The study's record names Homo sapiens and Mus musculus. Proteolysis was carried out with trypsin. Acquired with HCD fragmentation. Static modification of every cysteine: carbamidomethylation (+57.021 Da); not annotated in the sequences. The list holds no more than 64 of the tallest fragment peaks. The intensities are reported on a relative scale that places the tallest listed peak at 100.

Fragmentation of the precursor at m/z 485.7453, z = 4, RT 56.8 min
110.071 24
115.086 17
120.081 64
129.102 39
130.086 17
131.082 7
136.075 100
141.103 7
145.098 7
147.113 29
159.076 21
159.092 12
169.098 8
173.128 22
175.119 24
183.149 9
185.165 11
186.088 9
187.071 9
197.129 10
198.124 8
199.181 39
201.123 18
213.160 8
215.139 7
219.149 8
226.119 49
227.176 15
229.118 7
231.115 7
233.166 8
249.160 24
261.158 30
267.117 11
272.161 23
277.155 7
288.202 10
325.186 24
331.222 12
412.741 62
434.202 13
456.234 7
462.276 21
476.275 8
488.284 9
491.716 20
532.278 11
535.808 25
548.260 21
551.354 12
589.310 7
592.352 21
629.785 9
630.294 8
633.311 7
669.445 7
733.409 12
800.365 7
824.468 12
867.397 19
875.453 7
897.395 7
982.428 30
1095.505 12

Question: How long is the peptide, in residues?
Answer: It has 16 residues.

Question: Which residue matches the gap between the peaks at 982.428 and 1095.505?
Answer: With a residue mass of 113.084, leucine or isoleucine (L/I) matches the gap of 113.077.

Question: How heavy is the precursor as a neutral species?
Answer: M = (m/z − 1.00728) × 4 = 1938.952 Da.

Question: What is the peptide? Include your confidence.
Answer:
1. LLPQVMYLDGYDRDNK - firm

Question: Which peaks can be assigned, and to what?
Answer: [(129.102, "y1-H2O"), (130.086, "y1-NH3"), (131.082, "y2++"), (136.075, "Y immonium"), (147.113, "y1"), (199.181, "a2"), (227.176, "b2"), (261.158, "y2"), (325.186, "internal-PQV"), (434.202, "y7++"), (491.716, "y8++"), (532.278, "y4"), (548.260, "y9++"), (551.354, "b5"), (629.785, "y10++"), (630.294, "y5-NH3"), (800.365, "y13-NH3++"), (867.397, "y7"), (982.428, "y8"), (1095.505, "y9")]

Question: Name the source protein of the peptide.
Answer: Acidic leucine-rich nuclear phosphoprotein 32 family member A (Anp32a, O35381, Mus musculus), residues 138 to 153.